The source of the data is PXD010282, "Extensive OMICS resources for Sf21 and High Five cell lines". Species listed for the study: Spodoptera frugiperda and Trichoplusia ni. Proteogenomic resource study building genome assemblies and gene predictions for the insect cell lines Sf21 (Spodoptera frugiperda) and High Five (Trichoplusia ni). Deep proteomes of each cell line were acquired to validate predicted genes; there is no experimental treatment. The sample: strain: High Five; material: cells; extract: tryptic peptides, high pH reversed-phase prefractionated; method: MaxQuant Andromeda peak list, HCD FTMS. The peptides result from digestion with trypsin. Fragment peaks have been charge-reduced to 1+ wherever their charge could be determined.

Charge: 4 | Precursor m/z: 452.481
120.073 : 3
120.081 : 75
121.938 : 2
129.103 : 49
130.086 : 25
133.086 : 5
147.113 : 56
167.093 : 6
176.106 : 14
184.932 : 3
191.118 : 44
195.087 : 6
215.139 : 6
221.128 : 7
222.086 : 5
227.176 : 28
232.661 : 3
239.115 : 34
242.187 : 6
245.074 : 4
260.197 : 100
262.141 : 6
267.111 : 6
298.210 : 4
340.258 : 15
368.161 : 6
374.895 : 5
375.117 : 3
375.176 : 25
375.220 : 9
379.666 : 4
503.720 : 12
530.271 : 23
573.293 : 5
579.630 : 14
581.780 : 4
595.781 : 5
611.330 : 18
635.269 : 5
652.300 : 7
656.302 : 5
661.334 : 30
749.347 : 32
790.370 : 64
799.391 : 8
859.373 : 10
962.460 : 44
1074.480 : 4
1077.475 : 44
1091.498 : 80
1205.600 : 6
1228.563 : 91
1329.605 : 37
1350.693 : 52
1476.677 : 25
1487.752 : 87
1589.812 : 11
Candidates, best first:
* AFTHEYGRDIIEDLK (firm)
Modified residues: none
Calculated mass: 1805.8948 Da
Explained intensity: 51%
Bonds covered: 9 of 14
Residues the ladder does not order: A1-F2, Y6-D9, I11-E12
Identified fragments:
y1	147.113
y2	260.197
y3	375.220
y10++	611.330
y11	1350.693
y12	1487.752
y13+++	530.271
b9	1077.475
b10++	595.781
y1-H2O	129.103
y1-NH3	130.086
y2-H2O	242.187
a2	191.118
int. II	227.176
int. TH	239.115
int. HE	267.111
Imm-F	120.081